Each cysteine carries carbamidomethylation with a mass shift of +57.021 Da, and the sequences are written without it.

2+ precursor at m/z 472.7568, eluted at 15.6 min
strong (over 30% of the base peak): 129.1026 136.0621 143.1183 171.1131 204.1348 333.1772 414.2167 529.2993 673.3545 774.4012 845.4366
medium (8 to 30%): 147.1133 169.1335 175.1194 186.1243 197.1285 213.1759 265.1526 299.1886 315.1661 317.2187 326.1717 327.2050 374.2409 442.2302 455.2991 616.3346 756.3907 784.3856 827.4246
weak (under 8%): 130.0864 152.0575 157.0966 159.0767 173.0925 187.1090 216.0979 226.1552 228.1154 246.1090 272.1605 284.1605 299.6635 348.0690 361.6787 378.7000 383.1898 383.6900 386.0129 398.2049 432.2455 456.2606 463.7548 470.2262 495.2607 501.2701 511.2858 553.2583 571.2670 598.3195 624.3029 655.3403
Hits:
- VATGSPVEGK, high, 99%
Bonds covered: 9 of 9; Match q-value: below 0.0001; From protein: DNA ligase (ligA, Q57C89); Residues: 639-648; Species: Brucella abortus; Order taken from the database: none
Peaks accounted for:
774.4012	y8
204.1348	y2
143.1183	a2
529.2993	y5
171.1131	b2
673.3545	y7
414.2167	y9-H2O++
845.4366	y9
129.1026	y1-H2O
333.1772	y3
315.1661	y3-H2O
326.1717	internal-PVE
186.1243	y2-H2O
616.3346	y6
147.1133	y1
169.1335	internal-PV-CO
827.4246	y9-H2O
197.1285	internal-PV
756.3907	y8-H2O
265.1526	y5++
511.2858	y5-H2O
378.7000	y8-H2O++
246.1090	internal-TGS
463.7548	parent-H2O++
598.3195	y6-H2O
159.0767	internal-TG
299.6635	y6-H2O++
130.0864	y1-NH3
432.2455	y4
173.0925	internal-AT
272.1605	b3
398.2049	b5-H2O
495.2607	b6-H2O
284.1605	internal-SPV
655.3403	y7-H2O
187.1090	y2-NH3

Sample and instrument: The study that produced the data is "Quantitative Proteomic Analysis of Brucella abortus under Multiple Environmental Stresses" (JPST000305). The sample under study is from Brucella abortus. Experimental condition: strain: 104-M; material: cells. The peptides come from proteins digested with trypsin. The instrument was Q Exactive.